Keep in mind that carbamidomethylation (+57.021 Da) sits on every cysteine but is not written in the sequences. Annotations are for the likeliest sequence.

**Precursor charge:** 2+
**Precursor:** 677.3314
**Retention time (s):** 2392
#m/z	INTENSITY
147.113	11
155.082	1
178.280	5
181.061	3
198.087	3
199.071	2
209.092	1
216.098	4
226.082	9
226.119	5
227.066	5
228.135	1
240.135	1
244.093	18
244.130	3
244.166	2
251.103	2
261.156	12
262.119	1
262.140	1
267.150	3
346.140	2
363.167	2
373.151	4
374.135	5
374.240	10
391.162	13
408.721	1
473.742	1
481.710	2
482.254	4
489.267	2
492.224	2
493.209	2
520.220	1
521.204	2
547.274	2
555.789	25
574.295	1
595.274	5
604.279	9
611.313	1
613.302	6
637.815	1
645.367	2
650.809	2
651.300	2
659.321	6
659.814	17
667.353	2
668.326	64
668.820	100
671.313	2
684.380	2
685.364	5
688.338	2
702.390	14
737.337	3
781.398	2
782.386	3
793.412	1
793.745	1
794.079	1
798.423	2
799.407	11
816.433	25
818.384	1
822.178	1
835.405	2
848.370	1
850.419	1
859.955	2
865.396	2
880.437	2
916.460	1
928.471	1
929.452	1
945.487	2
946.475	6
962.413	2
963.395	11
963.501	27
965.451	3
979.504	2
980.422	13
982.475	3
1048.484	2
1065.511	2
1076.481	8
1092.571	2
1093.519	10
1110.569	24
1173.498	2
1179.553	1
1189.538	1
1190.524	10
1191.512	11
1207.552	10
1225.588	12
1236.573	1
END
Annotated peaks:
- y1 +K, 147.11
- y2 +N, 261.16
- y3 +L, 374.24
- y4 +D, 489.27
- y5 +R, 645.37
- y6 +G, 702.39
- y7 +N, 816.43
- y7^2, 408.72
- y8 +F, 963.50
- y8^2, 482.25
- y9 +F, 1110.57
- y9^2, 555.79
- y10 +D, 1225.59
- y10^2, 613.30
- b2 +QD, 244.09
- b3 +F, 391.16
- b7, 865.40
- b8 +D, 980.42
- b10 +LN, 1207.55
- b10^2, 604.28
- y2-NH3, 244.13
- y6-H2O, 684.38
- y6-NH3, 685.36
- y7-H2O, 798.42
- y7-NH3, 799.41
- y8-H2O, 945.49
- y8-NH3, 946.48
- y8-NH3^2, 473.74
- y9-NH3^2, 547.27
- b2-H2O, 226.08
- b2-NH3, 227.07
- b3-H2O, 373.15
- b3-NH3, 374.14
- b4-H2O, 520.22
- b4-NH3, 521.20
- b7-NH3, 848.37
- b8-H2O, 962.41
- b8-NH3, 963.40
- b8-H2O^2, 481.71
- b9-NH3, 1076.48
- b10-H2O, 1189.54
- b10-NH3, 1190.52
- b10-H2O^2, 595.27
- a2, 216.10
- a3, 363.17
- a10, 1179.55
- p-H2O^2, 668.33
- p-NH3^2, 668.82
- int LN, 228.14
- int FN, 262.12
Likeliest peptide: QDFFNGRDLNK
ID confidence: confident
Also possible: none
Modified residues: none
Precursor mass error: +0.7 ppm
Backbone bonds with an ion: 10 of 10
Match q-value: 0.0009
Measured neutral mass: 1352.648 Da
Order not shown by the fragments: none

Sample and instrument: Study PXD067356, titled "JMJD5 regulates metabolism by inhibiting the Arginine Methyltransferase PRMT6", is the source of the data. The study's record names Homo sapiens and Mus musculus. The proteins were cleaved with trypsin. The instrument in this experiment was Orbitrap Fusion Lumos; ions were fragmented by HCD.